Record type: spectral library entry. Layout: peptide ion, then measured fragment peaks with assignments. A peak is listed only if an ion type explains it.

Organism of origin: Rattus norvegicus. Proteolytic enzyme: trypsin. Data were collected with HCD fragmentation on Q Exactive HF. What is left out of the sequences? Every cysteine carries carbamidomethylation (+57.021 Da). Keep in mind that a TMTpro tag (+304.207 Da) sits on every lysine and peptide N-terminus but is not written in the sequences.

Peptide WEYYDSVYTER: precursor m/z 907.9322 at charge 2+
<peaks>
136.076/49 [Imm-Y]
158.093/16 [y1-NH3]
159.092/9 [Imm-W]
175.119/100 [y1]
203.103/5 [int. TE-CO]
231.098/8 [int. TE]
247.108/6 [int. YT-H2O]
265.118/8 [int. YT]
279.098/6 [int. YD]
287.135/8 [y2-NH3]
304.161/7 [y2]
305.214/42 [cleaved tag]
388.183/8 [y3-NH3]
405.209/6 [y3]
463.299/16 [a1]
491.294/14 [b1]
551.248/7 [y4-NH3]
568.273/8 [y4]
620.338/20 [b2]
736.364/6 [y6-H2O]
754.374/72 [y6]
783.400/16 [b3]
869.401/6 [y7]
1032.463/4 [y8]
1061.490/9 [b5]
1130.513/6 [b6-H2O]
1148.523/7 [b6]
1195.526/12 [y9]
</peaks>
Conf.: 99%

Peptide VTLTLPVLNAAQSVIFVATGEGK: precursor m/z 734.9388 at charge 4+
<peaks>
120.081/82 [Imm-F]
159.076/7 [int. TG]
169.134/26 [int. PV-CO]
183.149/16 [int. LP-CO]
186.087/10 [int. NA]
197.128/25 [int. PV]
211.144/11 [int. LP]
228.134/7 [int. LN]
244.093/7 [int. GEG]
300.192/8 [int. SVI]
305.214/35 [cleaved tag]
310.212/11 [int. LPV]
376.287/6 [a1]
404.282/21 [b1]
424.255/7 [int. PVLN]
451.320/100 [y1]
495.290/9 [int. PVLNA]
505.330/25 [b2]
508.341/50 [y2]
618.415/20 [b3]
637.383/8 [y3]
694.406/19 [y4]
701.452/43 [b4-H2O]
719.462/43 [b4]
795.452/14 [y5]
814.534/15 [b5-H2O]
832.547/37 [b5]
866.490/8 [y6]
1028.666/8 [b7]
</peaks>
Conf.: 99%

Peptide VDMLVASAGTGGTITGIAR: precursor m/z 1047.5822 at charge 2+
<peaks>
175.119/33 [y1]
229.130/8 [y2-NH3]
305.214/49 [cleaved tag]
376.288/36 [a1]
404.283/43 [b1]
416.262/10 [y4]
517.310/8 [y5]
519.310/100 [b2]
622.357/10 [a3]
650.351/61 [b3]
735.440/16 [a4]
763.435/58 [b4]
845.485/7 [y9]
862.503/30 [b5]
933.540/13 [b6]
1003.554/15 [y11]
1074.591/13 [y12]
1161.622/25 [y13]
1232.660/40 [y14]
1331.728/22 [y15]
1444.813/9 [y16]
1575.852/27 [y17]
1690.881/9 [y18]
</peaks>
Conf.: 99%

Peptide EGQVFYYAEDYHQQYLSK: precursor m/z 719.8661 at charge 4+
<peaks>
120.081/100 [Imm-F]
136.076/86 [Imm-Y]
301.129/8 [int. YH]
305.214/29 [cleaved tag]
434.257/12 [b1]
451.320/79 [y1]
491.279/11 [b2]
538.352/36 [y2]
591.343/12 [a3]
619.337/79 [b3]
651.437/12 [y3]
814.499/8 [y4]
865.475/22 [b5]
1028.537/6 [b6]
</peaks>
Conf.: 99%